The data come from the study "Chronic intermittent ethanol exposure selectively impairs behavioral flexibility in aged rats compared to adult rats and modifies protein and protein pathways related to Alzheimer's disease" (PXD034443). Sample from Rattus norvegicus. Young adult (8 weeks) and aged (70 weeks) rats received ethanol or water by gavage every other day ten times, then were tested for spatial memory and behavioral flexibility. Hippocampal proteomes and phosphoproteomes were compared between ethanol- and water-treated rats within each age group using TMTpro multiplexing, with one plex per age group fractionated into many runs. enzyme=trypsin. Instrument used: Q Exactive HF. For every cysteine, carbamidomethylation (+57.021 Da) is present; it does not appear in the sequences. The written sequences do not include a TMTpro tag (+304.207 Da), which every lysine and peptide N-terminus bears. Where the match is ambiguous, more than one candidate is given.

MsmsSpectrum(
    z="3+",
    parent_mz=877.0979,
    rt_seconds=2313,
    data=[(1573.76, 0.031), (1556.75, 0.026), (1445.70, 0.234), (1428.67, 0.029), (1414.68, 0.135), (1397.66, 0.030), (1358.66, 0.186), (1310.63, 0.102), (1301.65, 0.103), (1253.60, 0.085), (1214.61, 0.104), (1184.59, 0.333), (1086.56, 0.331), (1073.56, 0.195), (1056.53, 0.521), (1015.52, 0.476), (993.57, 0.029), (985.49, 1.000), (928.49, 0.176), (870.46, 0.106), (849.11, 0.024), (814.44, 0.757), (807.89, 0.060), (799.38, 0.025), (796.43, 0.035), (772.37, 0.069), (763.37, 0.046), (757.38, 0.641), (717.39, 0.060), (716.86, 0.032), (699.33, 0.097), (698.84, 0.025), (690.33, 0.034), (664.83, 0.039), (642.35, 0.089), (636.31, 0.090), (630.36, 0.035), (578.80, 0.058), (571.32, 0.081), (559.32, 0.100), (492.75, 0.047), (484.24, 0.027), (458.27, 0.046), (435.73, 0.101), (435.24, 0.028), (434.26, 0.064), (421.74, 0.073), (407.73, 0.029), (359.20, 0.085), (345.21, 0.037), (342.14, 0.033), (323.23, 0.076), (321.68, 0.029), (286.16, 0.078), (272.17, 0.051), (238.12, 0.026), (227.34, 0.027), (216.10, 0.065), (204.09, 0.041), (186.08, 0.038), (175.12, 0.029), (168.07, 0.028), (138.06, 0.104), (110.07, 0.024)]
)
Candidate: EHAN(deam)IDAQSGSQASNPSATVSPR (secure)
Elemental formula: C101[13C]7H174N32[15N]2O42
Calculated mass: 2628.2700 Da
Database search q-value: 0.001
From protein: NAD-dependent protein deacetylase sirtuin-2 (Sirt2, Q5RJQ4)
Order taken from the database: none
Annotated peaks: {"b6": 985.49, "y8": 814.44, "b4": 757.38, "b7": 1056.53, "y10": 1015.52, "b8": 1184.59, "y11": 1086.56, "y15": 1445.70, "y14": 1358.66, "y9": 928.49, "b5": 870.46, "y12": 1214.61, "y13": 1301.65, "b10-H2O": 1310.63, "b5++": 435.73, "y5": 559.32, "b11-H2O++": 699.33, "b9++": 636.31, "b3": 642.35, "b9-H2O": 1253.60, "y3": 359.20, "b2": 571.32, "b2++": 286.16, "b12++": 772.37, "internal-QS": 216.10, "b1": 434.26, "y7": 717.39, "b13++": 807.89, "y2": 272.17, "b12-H2O++": 763.37, "y4": 458.27, "b10++": 664.83, "y6": 630.36, "y8-H2O": 796.43, "y16": 1573.76, "b11-H2O": 1397.66, "b3++": 321.68, "y1": 175.12, "y8++": 407.73, "y15-NH3": 1428.67, "b6-H2O++": 484.24, "imm. H": 110.07}